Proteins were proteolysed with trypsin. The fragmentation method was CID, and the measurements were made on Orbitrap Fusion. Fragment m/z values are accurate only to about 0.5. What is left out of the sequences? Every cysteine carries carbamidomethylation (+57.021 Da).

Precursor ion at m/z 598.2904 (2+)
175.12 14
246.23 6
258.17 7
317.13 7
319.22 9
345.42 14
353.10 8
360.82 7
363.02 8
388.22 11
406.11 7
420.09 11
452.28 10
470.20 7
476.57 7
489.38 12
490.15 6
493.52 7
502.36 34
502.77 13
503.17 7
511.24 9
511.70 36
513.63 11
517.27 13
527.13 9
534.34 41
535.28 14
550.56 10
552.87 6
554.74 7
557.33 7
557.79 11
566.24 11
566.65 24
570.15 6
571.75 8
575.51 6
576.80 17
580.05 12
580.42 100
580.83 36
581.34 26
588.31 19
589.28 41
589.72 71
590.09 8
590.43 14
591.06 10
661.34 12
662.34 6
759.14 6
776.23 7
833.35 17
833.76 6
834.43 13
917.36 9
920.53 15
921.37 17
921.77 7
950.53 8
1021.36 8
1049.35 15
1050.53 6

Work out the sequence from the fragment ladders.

The precursor appears at m/z 598.2904 with charge 2+; its neutral mass is 1194.566 Da.

y series | from C-terminus | start H2O + H+ (19.018):
y2 246.23: +227.21 = tentatively A + R, or K/Q + V, or L/I + N, order unknown
y3 317.13: +70.90 = A
y4 388.22: +71.09 = A
y5 489.38: +101.16 = T
y6 590.43: +101.05 = T
y7 661.34: +70.91 = A
y9 833.35: +172.01 = tentatively A + T, or D + G, order unknown
y10 920.53: +87.18 = S
Subtracting the last y ion from MH+: 275.04 = tentatively C(+57.02) + D, or F + K/Q, or K/Q + M(+15.99), order unknown

Reading the b ions from the N-terminus, with a proton (1.007) as the start:
b2 175.12: +174.11 = maybe S + S
b? 420.09: +244.97 = tentatively M + N, order unknown
b? 950.53: +530.44 = a gap (residues unknown)
MH+ minus water minus the last b ion: 227.03 = tentatively A + R, or K/Q + V, or L/I + N, order unknown

Joining the ladders at b 175.12 and y 920.53: 100.93 = T
Joining the ladders at b 420.09 and y 833.35: 56.86 = G
Joining the ladders at b 420.09 and y 661.34: 115.15 = D

From these steps alone: {174.11}TSGDATTAA{227.21}.

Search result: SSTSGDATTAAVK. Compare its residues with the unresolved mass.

Gap 174.11 -> SS (174.064)
Gap 227.21 -> VK (227.163)
Total: 1194.573 Da calculated, 1194.566 Da from the precursor.

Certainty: firm, 99%
Peak assignments: y2 (246.23), y3 (317.13), y4 (388.22), y5 (489.38), y6 (590.43), y7 (661.34), y9 (833.35), y10 (920.53), y11^2 (511.70), y12^2 (554.74), b2 (175.12), b5 (420.09), b11 (950.53), y11-H2O^2 (502.36), b3-H2O (258.17), b6-H2O (517.27), b7-H2O (588.31), precursor-H2O^2 (589.72), y7 iso1 (662.34)